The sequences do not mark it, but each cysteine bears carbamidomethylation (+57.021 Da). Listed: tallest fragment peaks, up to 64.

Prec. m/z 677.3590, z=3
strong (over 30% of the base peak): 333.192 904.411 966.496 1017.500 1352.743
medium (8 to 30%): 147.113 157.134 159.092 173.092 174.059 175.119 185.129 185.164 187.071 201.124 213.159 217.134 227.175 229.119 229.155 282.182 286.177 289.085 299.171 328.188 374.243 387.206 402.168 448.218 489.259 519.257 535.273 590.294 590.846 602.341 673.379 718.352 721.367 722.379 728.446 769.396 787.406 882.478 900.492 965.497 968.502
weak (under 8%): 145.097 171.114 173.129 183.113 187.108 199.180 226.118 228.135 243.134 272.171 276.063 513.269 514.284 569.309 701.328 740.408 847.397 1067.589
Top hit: LALESICLLLGEQAADWK (confidence 0.99)
Modified residues: only the fixed ones
Chemical formula: C91H148N22O28S
Theoretical neutral mass: 2029.0554 Da
Matched intensity: 41%
Backbone bonds with an ion: 13 of 17
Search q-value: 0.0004
Precursor neutral mass: 2029.055 Da
Peak identities: 147.113 (y1) | 157.134 (a2) | 159.092 (immonium W) | 185.129 (b2) | 333.192 (y2) | 387.206 (internal ICL) | 448.218 (y3) | 514.284 (b5) | 519.257 (y4) | 590.294 (y5) | 701.328 (y6-NH3) | 718.352 (y6) | 769.396 (b7-H2O) | 787.406 (b7) | 847.397 (y7) | 882.478 (b8-H2O) | 900.492 (b8) | 904.411 (y8) | 1017.500 (y9)

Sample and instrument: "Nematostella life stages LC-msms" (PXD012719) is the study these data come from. The sample under study is from Nematostella vectensis. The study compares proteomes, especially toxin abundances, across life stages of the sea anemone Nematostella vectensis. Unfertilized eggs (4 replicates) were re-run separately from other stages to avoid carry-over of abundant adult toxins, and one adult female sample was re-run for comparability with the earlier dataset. The protein sample was treated with trypsin for digestion. The data come from Q Exactive. The peak lists were processed by MaxQuant, which moves fragments of known charge to their 1+ m/z.